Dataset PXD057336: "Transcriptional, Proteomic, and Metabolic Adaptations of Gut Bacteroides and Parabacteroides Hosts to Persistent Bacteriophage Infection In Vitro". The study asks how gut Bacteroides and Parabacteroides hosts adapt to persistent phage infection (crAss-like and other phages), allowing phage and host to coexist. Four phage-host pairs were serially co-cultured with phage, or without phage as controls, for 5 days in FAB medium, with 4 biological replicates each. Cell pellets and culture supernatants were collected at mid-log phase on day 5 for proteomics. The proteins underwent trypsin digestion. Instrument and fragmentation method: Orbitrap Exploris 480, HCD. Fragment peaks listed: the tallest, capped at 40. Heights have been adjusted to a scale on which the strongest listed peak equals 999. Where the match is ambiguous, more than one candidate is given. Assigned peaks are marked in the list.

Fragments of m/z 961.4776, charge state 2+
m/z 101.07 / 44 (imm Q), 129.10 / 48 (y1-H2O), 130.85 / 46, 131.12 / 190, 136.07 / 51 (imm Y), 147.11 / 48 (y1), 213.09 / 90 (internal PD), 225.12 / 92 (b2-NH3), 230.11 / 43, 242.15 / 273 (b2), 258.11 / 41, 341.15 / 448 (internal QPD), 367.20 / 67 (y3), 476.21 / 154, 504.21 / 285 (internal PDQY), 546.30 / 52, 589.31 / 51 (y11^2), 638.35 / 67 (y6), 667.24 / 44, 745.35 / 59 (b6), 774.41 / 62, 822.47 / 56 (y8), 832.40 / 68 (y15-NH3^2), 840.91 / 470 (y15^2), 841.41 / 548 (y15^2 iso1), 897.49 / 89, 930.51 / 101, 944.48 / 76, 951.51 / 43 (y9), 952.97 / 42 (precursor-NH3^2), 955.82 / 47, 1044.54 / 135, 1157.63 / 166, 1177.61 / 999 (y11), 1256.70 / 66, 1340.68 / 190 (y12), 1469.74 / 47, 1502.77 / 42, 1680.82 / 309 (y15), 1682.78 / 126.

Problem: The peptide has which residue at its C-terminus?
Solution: Lysine, K.

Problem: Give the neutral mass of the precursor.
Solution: M = (m/z − 1.00728) × 2 = 1920.941 Da.

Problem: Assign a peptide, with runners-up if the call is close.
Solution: {"LQPDQYPEEALSALGYK": "99%"}

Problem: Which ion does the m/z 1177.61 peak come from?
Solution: The peak at m/z 1177.61 is y11: the last 11 residues (PEEALSALGYK), charge 1+.

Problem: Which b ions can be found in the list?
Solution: b2 and b6.

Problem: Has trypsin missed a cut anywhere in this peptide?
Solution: No missed cleavages.

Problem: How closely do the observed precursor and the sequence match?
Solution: -3.3 ppm, based on a calculated m/z of 961.4807.